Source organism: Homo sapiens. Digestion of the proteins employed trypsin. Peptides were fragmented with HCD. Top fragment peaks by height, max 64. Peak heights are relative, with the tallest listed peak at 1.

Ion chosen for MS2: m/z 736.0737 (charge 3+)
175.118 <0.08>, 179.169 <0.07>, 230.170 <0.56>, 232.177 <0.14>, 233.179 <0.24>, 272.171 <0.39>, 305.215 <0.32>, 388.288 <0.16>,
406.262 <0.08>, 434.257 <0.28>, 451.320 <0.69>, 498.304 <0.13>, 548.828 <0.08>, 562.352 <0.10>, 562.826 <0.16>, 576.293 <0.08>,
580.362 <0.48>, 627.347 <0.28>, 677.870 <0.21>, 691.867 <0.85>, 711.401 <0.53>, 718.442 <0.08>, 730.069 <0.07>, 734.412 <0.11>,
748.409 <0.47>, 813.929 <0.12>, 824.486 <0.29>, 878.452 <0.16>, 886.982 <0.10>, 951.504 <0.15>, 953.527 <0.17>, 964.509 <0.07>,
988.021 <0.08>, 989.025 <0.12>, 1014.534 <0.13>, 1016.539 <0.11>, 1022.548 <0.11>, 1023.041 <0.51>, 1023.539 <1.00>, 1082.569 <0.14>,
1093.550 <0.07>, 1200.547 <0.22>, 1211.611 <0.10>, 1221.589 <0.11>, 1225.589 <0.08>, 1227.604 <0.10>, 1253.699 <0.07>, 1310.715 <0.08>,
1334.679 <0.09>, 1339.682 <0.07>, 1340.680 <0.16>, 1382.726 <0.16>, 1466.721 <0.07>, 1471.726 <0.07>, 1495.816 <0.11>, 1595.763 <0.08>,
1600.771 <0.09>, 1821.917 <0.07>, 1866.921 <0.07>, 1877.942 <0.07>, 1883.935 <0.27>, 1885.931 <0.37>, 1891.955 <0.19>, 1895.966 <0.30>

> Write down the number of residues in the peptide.
Number of residues: 10.

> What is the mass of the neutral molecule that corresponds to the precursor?
It comes to 2205.199 Da, via (m/z − 1.00728) × 3.

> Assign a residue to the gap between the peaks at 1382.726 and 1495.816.
Here the gap is 113.090, a match for leucine or isoleucine (L/I) with its residue mass of 113.084.

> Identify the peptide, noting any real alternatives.
[TMTpro]-EK[TMTpro]EEEELMEK[TMTpro]
Confidence in the match: confident
Competing matches: none

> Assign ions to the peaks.
cleaved tag 305.215
a1+ 406.262
b1+ 434.257
y1+ 451.320
b3++ 498.304
y2-H2O+ 562.352
b4++ 562.826
y2+ 580.362
b5++ 627.347
b6++ 691.867
y3+ 711.401
precursor-H2O+++ 730.069
b7++ 748.409
b8++ 813.929
y4+ 824.486
b9++ 878.452
y9++ 886.982
y5+ 953.527
y6+ 1082.569
y7+ 1211.611
b6+ 1382.726
b7+ 1495.816